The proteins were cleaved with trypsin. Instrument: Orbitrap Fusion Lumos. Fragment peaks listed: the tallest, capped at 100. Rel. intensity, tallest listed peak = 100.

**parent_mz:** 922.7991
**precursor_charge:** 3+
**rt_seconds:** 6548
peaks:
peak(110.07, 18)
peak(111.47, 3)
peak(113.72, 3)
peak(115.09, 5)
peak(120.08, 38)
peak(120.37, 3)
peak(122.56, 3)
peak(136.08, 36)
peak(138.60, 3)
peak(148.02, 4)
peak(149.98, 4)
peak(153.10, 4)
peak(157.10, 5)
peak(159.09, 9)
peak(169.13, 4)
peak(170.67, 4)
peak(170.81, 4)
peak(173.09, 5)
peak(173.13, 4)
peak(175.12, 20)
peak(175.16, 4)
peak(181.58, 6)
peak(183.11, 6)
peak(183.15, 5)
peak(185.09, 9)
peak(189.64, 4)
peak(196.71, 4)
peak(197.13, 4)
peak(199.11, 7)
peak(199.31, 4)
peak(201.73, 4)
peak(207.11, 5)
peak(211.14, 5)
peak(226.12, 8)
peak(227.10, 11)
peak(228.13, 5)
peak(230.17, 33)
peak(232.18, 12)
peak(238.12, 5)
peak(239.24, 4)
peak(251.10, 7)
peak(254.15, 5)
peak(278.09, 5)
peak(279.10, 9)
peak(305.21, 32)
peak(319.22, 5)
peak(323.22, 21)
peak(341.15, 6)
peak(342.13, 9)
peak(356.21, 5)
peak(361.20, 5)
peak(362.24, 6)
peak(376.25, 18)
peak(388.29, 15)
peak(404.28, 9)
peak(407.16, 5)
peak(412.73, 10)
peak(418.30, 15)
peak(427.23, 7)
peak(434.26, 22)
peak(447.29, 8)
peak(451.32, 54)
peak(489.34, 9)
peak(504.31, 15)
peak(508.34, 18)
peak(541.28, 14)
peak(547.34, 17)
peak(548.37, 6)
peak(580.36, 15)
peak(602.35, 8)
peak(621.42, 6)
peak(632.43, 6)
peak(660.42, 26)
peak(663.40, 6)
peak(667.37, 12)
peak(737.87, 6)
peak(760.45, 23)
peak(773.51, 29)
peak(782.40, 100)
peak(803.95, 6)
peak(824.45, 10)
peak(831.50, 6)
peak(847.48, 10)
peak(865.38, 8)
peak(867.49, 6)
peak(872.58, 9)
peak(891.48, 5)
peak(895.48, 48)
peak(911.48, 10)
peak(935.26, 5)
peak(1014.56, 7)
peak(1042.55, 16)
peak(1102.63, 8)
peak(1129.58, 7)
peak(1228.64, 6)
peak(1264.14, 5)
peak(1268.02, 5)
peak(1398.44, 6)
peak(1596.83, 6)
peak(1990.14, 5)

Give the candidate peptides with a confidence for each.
{"(+304.21)-AAGYDLFSAYDYTISPM(+15.99)EK(+304.21)": "99%"}

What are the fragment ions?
{"782.40": "b5", "451.32": "y1", "895.48": "b6", "120.08": "imm F", "136.08": "imm Y", "305.21": "cleaved tag", "760.45": "y4-64", "376.25": "b1", "1042.55": "b7", "580.36": "y2", "504.31": "b3", "667.37": "b4", "412.73": "y4^2", "847.48": "y5-64", "824.45": "y4", "911.48": "y5", "447.29": "b2", "1129.58": "b8", "1014.56": "a7", "867.49": "a6", "663.40": "y3-64", "407.16": "int. AGYD"}

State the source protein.
Deoxyuridine 5'-triphosphate nucleotidohydrolase (Dut, Q9CQ43), residues 43 to 61.

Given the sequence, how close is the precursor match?
The theoretical m/z is 922.7991, which gives an error of 0.0 ppm.